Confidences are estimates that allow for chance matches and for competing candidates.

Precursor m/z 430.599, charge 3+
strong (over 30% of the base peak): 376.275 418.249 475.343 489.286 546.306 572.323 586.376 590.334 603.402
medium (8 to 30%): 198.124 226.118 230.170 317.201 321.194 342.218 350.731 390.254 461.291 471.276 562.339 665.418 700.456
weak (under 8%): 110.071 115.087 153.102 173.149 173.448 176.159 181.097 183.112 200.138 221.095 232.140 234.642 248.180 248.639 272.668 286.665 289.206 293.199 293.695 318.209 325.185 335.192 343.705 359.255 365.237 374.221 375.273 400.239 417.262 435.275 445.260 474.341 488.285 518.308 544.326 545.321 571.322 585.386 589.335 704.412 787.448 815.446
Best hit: [TMT6plex]-STATPQVK[TMT6plex]
Confidence in the match: confident, 99%
PTMs: a TMT 6/10/11-plex tag on the N-terminus and a TMT 6/10/11-plex tag on K8
Theoretical neutral mass: 1288.7756 Da
Identified fragments:
| m/z | ion |
|---|---|
| 198.124 | int PQ-CO |
| 226.118 | int PQ |
| 230.170 | cleaved tag |
| 289.206 | a1+ |
| 293.695 | y3-NH3++ |
| 317.201 | b1+ |
| 325.185 | int PQV |
| 342.218 | y4-NH3++ |
| 350.731 | y4++ |
| 376.275 | y1+ |
| 390.254 | a2+ |
| 400.239 | b2-H2O+ |
| 418.249 | b2+ |
| 461.291 | a3+ |
| 471.276 | b3-H2O+ |
| 475.343 | y2+ |
| 489.286 | b3+ |
| 562.339 | a4+ |
| 572.323 | b4-H2O+ |
| 586.376 | y3-NH3+ |
| 590.334 | b4+ |
| 603.402 | y3+ |
| 700.456 | y4+ |
| 787.448 | a6+ |
| 815.446 | b6+ |

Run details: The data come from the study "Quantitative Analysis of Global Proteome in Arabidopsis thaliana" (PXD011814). The sample derives from Arabidopsis thaliana. Recorded for this sample: material: seedling. Enzyme: trypsin. MS instrument: Q Exactive | fragmentation: HCD.